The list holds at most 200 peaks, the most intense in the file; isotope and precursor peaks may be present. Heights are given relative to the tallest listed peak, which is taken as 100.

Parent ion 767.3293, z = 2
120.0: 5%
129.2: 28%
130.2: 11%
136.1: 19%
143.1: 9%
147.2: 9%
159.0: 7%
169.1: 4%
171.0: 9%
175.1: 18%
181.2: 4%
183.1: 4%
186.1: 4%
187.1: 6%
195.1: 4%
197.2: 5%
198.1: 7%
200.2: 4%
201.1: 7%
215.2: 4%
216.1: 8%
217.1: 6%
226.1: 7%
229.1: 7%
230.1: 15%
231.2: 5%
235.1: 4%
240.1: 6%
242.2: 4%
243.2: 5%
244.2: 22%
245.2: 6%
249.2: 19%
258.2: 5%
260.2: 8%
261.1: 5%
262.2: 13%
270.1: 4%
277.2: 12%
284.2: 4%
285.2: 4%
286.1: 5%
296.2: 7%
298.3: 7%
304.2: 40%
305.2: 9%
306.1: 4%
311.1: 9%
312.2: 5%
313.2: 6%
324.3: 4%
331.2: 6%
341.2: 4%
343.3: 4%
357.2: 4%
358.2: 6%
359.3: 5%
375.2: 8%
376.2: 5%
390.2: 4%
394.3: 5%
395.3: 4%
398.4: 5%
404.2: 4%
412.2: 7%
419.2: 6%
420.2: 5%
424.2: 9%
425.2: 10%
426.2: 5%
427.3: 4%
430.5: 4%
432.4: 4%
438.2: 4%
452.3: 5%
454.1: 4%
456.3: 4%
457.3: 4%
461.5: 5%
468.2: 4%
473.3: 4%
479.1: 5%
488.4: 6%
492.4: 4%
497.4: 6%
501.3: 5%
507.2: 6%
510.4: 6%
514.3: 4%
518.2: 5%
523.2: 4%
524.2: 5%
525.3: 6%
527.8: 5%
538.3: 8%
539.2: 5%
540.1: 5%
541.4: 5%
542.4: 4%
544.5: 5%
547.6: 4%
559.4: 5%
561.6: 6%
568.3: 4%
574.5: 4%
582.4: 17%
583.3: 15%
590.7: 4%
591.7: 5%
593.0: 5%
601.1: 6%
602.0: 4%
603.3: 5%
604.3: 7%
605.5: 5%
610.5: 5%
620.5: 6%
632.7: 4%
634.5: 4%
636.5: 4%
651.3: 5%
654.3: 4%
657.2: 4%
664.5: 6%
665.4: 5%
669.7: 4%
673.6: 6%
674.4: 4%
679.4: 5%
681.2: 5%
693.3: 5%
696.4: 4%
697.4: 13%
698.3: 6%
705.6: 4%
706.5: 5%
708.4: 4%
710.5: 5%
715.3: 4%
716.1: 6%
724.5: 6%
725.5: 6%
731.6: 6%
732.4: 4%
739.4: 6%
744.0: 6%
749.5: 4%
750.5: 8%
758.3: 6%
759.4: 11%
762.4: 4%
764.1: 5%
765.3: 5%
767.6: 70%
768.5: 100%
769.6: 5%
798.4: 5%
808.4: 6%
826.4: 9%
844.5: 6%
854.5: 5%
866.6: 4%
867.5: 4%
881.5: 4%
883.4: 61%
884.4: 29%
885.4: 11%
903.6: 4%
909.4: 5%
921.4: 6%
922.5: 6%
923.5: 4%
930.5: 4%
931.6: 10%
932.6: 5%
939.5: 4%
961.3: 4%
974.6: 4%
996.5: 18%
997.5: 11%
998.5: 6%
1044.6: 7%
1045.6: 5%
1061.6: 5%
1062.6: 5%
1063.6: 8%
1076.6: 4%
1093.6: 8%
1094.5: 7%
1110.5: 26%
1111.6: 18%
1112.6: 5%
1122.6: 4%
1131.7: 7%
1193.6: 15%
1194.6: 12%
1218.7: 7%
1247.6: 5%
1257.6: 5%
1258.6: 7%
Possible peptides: {"IYM[Oxidation]NLGEDYDER": "99%"}
PTMs: oxidation on M3 | Precursor error: -0.8 ppm | Cleavages seen: 10 of 11 | Neutral mass: 1532.644 Da | Order not shown by the fragments: I1-Y2
Identified fragments: 136.1 [Y immonium] | 175.1 [y1] | 249.2 [a2] | 277.2 [b2] | 304.2 [y2] | 419.2 [y3] | 424.2 [b3] | 538.3 [b4] | 582.4 [y4] | 651.3 [b5] | 697.4 [y5] | 698.3 [y5 13C] | 708.4 [b6] | 758.3 [prec-H2O++] | 808.4 [y6-H2O] | 826.4 [y6] | 883.4 [y7] | 884.4 [y7 13C] | 996.5 [y8] | 997.5 [y8 13C] | 1110.5 [y9] | 1111.6 [y9 13C] | 1257.6 [y10]

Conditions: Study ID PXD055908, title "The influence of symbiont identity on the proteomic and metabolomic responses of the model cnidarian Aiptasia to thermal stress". The analysed material came from Exaiptasia diaphana. Sample conditions: material: host tissue fraction (symbionts removed). The proteins had been digested by trypsin. Spectra were recorded on Orbitrap Fusion Lumos using HCD fragmentation. Fragment m/z values are accurate only to about 0.5.